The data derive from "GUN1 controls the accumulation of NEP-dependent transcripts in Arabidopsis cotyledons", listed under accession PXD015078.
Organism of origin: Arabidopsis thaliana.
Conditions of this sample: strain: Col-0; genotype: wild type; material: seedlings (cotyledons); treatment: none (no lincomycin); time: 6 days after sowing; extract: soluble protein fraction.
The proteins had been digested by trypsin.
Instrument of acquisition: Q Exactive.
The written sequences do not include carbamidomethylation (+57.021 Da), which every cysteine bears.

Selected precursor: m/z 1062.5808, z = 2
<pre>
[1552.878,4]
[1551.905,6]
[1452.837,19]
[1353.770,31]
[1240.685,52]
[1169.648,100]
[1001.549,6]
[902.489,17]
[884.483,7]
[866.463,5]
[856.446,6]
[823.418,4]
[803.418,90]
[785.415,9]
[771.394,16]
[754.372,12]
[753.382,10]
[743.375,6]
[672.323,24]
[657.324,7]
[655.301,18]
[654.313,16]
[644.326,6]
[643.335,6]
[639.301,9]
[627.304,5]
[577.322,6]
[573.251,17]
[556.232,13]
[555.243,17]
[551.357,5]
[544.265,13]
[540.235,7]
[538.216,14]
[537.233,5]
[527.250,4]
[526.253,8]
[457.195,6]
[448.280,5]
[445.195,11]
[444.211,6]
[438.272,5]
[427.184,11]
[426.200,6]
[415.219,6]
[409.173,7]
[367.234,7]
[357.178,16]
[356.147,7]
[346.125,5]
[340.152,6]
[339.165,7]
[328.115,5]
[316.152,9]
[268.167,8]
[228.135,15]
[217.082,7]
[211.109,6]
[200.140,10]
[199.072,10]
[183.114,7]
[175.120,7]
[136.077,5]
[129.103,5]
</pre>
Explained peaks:
m/z 448.280: y4
m/z 577.322: y5 +E
m/z 803.418: y7 +PE
m/z 902.489: y8 +V
m/z 1001.549: y9 +V
m/z 1169.648: y11 +PA
m/z 1240.685: y12 +A
m/z 1353.770: y13 +I
m/z 1452.837: y14 +V
m/z 1551.905: y15 +V
m/z 228.135: b2 +QV
m/z 357.178: b3 +E
m/z 444.211: b4 +S
m/z 573.251: b5 +E
m/z 672.323: b6 +V
m/z 771.394: b7 +V
m/z 884.483: b8 +I
m/z 129.103: y1-H2O
m/z 785.415: y7-H2O
m/z 211.109: b2-NH3
m/z 339.165: b3-H2O
m/z 340.152: b3-NH3
m/z 426.200: b4-H2O
m/z 427.184: b4-NH3
m/z 555.243: b5-H2O
m/z 556.232: b5-NH3
m/z 654.313: b6-H2O
m/z 655.301: b6-NH3
m/z 753.382: b7-H2O
m/z 754.372: b7-NH3
m/z 866.463: b8-H2O
m/z 200.140: a2
m/z 644.326: a6
m/z 199.072: int. ES-H2O
m/z 217.082: int. ES
m/z 268.167: int. PAV
m/z 316.152: int. VES
m/z 328.115: int. ESE-H2O
m/z 346.125: int. ESE
m/z 356.147: int. PEE
m/z 367.234: int. PAVV
m/z 415.219: int. SEVV
m/z 445.195: int. VESE
m/z 457.195: int. PEET
Peptide call: QVESEVVIAPAVVPEETTVK (very high)
Modified residues: none
Chemical formula: C94H158N22O33
Calculated monoisotopic mass: 2123.1362 Da
Error: +5.1 ppm
Matched intensity: 83%
Bond coverage: 13 of 19
Stretches of unproven order: Q1-V2, P10-A11, P14-E15, T17-K20